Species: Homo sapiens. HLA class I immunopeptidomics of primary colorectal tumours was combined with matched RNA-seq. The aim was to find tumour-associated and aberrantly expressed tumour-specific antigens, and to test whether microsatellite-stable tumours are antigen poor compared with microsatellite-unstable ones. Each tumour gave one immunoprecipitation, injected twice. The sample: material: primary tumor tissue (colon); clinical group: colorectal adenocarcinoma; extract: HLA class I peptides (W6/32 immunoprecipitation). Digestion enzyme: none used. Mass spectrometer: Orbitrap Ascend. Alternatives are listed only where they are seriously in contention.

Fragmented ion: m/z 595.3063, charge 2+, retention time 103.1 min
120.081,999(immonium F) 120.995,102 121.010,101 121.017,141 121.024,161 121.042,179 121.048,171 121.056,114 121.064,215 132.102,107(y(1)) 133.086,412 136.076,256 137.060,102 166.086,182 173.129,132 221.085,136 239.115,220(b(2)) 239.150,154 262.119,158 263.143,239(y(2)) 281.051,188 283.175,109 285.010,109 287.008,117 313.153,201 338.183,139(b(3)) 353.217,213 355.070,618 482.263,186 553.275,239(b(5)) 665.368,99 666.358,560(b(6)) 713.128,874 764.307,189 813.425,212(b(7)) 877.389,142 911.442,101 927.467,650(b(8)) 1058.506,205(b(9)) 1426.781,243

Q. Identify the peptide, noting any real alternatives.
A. THVSQIFNMI - confident

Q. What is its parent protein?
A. Kinesin-like protein KIF11 (KIF11, P52732), residues 598 to 607.